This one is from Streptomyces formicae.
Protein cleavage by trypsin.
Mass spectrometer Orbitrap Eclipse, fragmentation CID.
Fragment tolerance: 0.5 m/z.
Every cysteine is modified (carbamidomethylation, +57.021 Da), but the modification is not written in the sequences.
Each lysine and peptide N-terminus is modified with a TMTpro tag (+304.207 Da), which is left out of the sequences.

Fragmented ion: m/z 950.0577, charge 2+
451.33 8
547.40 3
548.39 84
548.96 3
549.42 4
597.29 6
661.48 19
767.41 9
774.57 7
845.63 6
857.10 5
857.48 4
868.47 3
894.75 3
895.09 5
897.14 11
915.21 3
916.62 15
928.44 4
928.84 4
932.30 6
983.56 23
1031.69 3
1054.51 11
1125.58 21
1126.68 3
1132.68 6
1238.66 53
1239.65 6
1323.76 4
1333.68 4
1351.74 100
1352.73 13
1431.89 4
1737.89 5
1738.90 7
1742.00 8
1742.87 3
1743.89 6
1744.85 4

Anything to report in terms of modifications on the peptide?
No reportable modification.

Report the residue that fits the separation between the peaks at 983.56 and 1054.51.
Observed difference: 70.95. Matching residue: alanine (A). Residue mass: 71.04.

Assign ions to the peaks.
y1 +K 451.33; y2 +P 548.39; y3 +L 661.48; y4 +L 774.57; y5 +A 845.63; y6 +A 916.62; y7 +D 1031.69; y8 +T 1132.68; y11 +EGL 1431.89; b2 +YE 597.29; b4 +GL 767.41; b5 +T 868.47; b6 +D 983.56; b7 +A 1054.51; b8 +A 1125.58; b9 +L 1238.66; b10 +L 1351.74; b10-18 1333.68; a10 1323.76; b8 13C 1126.68; b9 13C 1239.65; b10 13C 1352.73

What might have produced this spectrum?
  YEGLTDAALLPK - very strong

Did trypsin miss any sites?
None present.